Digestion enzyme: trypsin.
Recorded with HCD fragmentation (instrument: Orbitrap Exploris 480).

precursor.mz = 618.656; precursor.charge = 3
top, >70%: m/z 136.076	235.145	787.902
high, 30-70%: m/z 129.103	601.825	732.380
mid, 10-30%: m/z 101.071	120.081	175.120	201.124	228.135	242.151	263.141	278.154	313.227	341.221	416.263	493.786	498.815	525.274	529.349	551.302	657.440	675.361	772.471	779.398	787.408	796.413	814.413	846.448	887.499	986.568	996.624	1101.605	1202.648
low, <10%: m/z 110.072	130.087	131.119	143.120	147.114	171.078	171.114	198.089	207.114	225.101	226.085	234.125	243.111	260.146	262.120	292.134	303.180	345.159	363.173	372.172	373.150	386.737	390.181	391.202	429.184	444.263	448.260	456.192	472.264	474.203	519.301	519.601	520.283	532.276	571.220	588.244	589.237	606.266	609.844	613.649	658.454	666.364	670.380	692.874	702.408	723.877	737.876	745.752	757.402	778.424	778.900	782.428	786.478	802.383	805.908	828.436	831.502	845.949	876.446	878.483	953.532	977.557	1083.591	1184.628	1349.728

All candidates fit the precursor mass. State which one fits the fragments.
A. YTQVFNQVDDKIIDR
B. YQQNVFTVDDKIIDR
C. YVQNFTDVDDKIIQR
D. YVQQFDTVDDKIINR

Candidate C. Totals of matched b and y ions: 4 for A, 3 for B, 21 for C and 6 for D.

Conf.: 99%
Ion assignments: 175.120 -> y1, 303.180 -> y2, 416.263 -> y3, 529.349 -> y4, 657.440 -> y5, 772.471 -> y6, 386.737 -> y6 2+, 887.499 -> y7, 986.568 -> y8, 493.786 -> y8 2+, 1101.605 -> y9, 551.302 -> y9 2+, 1202.648 -> y10, 601.825 -> y10 2+, 1349.728 -> y11, 675.361 -> y11 2+, 732.380 -> y12 2+, 796.413 -> y13 2+, 845.949 -> y14 2+, 263.141 -> b2, 391.202 -> b3, 1083.591 -> y9-H2O, 1184.628 -> y10-H2O, 666.364 -> y11-H2O 2+, 723.877 -> y12-NH3 2+, 787.408 -> y13-H2O 2+, 787.902 -> y13-NH3 2+, 235.145 -> a2, 228.135 -> int(VQ), 234.125 -> int(NF-CO), 242.151 -> int(IQ), 243.111 -> int(QN), 262.120 -> int(NF), 390.181 -> int(QNF), 101.071 -> imm(Q), 120.081 -> imm(F), 136.076 -> imm(Y), 846.448 -> y14 2+ 13C